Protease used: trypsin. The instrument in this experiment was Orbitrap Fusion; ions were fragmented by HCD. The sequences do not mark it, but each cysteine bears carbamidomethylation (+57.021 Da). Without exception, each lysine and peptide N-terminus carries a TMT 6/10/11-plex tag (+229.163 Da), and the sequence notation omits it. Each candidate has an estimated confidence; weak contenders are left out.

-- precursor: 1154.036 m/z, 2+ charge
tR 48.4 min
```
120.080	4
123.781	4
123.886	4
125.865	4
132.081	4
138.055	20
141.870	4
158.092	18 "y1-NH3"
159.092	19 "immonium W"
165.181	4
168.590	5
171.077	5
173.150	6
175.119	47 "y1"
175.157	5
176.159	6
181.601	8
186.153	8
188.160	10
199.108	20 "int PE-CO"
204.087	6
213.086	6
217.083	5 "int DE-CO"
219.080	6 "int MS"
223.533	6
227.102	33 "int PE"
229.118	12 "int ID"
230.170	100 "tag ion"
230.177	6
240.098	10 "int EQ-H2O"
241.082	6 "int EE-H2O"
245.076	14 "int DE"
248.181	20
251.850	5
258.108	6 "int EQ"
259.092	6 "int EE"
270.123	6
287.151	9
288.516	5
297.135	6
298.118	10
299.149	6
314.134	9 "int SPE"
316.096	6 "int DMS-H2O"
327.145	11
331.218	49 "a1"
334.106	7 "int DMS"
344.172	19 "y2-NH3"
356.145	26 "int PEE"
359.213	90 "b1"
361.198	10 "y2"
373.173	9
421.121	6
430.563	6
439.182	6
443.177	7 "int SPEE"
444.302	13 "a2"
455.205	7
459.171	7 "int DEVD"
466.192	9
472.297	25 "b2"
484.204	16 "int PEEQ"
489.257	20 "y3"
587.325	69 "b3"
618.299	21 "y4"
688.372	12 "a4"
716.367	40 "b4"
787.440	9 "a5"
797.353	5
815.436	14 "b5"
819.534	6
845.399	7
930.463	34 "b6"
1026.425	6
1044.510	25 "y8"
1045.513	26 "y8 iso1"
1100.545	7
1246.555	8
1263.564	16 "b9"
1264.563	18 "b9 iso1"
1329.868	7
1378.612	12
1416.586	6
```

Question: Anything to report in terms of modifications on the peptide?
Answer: No, none.

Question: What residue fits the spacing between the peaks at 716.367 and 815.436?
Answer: The residue matching the gap of 99.069 is valine (V), residue mass 99.068.

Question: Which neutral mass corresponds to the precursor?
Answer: 2306.057 Da [(m/z − 1.00728) × 2].

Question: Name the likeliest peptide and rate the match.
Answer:
* EIDEVDMSDLSPEEQWR [99%]

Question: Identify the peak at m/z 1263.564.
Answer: Identity of m/z 1263.564: b9 - the first 9 residues (EIDEVDMSD), charge 1+.

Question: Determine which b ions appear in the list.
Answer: b1, b2, b3, b4, b5, b6 and b9.

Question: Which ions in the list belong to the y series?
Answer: y1, y2, y3, y4 and y8.